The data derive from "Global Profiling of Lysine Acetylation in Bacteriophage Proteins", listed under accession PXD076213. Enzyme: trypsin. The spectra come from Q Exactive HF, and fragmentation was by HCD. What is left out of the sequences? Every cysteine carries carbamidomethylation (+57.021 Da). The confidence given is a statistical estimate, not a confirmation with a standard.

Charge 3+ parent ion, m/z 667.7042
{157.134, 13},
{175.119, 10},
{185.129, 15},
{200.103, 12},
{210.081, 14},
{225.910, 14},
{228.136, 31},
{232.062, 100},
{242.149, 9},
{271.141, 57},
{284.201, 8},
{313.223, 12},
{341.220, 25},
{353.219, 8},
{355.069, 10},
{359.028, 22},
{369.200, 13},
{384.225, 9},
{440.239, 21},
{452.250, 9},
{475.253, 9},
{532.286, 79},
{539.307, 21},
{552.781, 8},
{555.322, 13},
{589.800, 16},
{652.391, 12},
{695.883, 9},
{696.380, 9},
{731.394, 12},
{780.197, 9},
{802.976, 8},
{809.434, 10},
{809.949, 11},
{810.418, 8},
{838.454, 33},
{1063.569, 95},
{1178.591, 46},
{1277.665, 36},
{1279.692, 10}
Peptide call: AAQIGVAIVDPQGEIVAGHR (prob. 50%) or AAQIGVAIVDPQGELVAGHR (prob. 50%)
Observed mass: 2000.091 Da
Fragment matches for the first candidate:
{157.134, 13} (int(AI-CO)),
{175.119, 10} (y1),
{185.129, 15} (int(AI)),
{200.103, 12} (int(AQ)),
{210.081, 14} (unassigned),
{225.910, 14} (unassigned),
{228.136, 31} (int(GVA)),
{232.062, 100} (unassigned),
{242.149, 9} (int(QI)),
{271.141, 57} (b3),
{284.201, 8} (unassigned),
{313.223, 12} (unassigned),
{341.220, 25} (int(IGVA)),
{353.219, 8} (unassigned),
{355.069, 10} (unassigned),
{359.028, 22} (unassigned),
{369.200, 13} (y3),
{384.225, 9} (b4),
{440.239, 21} (y4),
{452.250, 9} (unassigned),
{475.253, 9} (y9-NH3^2),
{532.286, 79} (y10^2),
{539.307, 21} (y5),
{552.781, 8} (unassigned),
{555.322, 13} (unassigned),
{589.800, 16} (y11^2),
{652.391, 12} (y6),
{695.883, 9} (y13^2),
{696.380, 9} (y13^2 13C),
{731.394, 12} (y14^2),
{780.197, 9} (unassigned),
{802.976, 8} (unassigned),
{809.434, 10} (y16^2),
{809.949, 11} (unassigned),
{810.418, 8} (unassigned),
{838.454, 33} (y8),
{1063.569, 95} (y10),
{1178.591, 46} (y11),
{1277.665, 36} (y12),
{1279.692, 10} (unassigned)